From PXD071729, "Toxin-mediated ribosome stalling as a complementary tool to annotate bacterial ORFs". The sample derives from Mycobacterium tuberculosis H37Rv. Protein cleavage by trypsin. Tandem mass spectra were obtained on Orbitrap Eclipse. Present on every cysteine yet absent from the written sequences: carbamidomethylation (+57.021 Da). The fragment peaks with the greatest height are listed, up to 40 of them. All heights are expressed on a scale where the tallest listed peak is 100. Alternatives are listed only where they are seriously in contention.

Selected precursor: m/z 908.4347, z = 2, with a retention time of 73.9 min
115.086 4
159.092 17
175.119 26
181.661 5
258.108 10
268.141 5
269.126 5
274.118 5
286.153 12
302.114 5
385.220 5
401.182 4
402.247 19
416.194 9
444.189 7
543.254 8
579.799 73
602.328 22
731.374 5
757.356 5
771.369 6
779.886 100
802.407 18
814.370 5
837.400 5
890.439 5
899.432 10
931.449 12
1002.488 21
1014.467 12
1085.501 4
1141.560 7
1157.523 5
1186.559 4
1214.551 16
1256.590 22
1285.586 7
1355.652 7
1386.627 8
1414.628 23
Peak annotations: a2 = 115.086 | immonium W = 159.092 | y1 = 175.119 | b3 = 258.108 | internal DW-CO = 274.118 | y2-NH3 = 286.153 | internal DW = 302.114 | y3-NH3 = 385.220 | internal DWV = 401.182 | y3 = 402.247 | a4 = 416.194 | b4 = 444.189 | b5 = 543.254 | y10++ = 579.799 | y5 = 602.328 | y6 = 731.374 | b14++ = 757.356 | y13-NH3++ = 771.369 | y13++ = 779.886 | y7 = 802.407 | y14++ = 837.400 | p-H2O++ = 899.432 | y8 = 931.449 | y9 = 1002.488 | b9 = 1014.467 | b10 = 1085.501 | y10-NH3 = 1141.560 | a11 = 1186.559 | b11 = 1214.551 | y11-NH3 = 1256.590 | b12 = 1285.586 | y12-NH3 = 1355.652 | a13 = 1386.627 | b13 = 1414.628
Putative peptide: AADWVDRAEAEAEVQR
Match confidence: 0.99
Elemental formula: C76H118N24O28 | Matched intensity: 95% | Bonds covered: 14 of 15 | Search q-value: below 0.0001 | Organism: Mycobacterium tuberculosis | Neutral mass: 1814.855 Da | Order taken from the database: none